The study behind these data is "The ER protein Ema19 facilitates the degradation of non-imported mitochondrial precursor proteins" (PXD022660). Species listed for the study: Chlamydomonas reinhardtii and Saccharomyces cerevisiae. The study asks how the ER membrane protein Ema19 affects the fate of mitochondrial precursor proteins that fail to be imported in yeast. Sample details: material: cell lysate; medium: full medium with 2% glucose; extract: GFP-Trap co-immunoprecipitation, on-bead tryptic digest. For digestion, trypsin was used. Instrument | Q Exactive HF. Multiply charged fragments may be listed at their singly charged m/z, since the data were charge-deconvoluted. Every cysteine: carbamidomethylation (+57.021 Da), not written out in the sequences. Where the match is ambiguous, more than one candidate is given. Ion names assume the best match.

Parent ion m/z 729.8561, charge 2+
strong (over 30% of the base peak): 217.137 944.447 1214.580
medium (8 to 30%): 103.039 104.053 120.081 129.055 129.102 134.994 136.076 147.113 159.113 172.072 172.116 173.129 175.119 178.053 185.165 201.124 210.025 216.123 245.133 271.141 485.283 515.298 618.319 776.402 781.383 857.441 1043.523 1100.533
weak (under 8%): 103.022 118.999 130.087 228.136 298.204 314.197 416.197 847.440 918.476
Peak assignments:
175.119	y(1) +R
618.319	y(5)
781.383	y(6) +Y
944.447	y(7) +Y
1043.523	y(8) +V
1100.533	y(9) +G
1214.580	y(10) +N
245.133	b(2) +MI
416.197	b(4) +NG
217.137	a(2)
172.072	int(NG)
173.129	int(IS-CO)
201.124	int(IS)
228.136	int(IN)
271.141	int(NGV)
104.053	M immonium
136.076	Y immonium
Assignment: MINGVYYNEISR - very strong, 99%
Modifications: none
Elemental formula: C64H99N17O20S
Monoisotopic mass: 1457.6973 Da
Matched intensity: 60%
Bonds covered: 7 of 11
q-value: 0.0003
Residues whose order the peaks leave open: M1-I2, N8-S11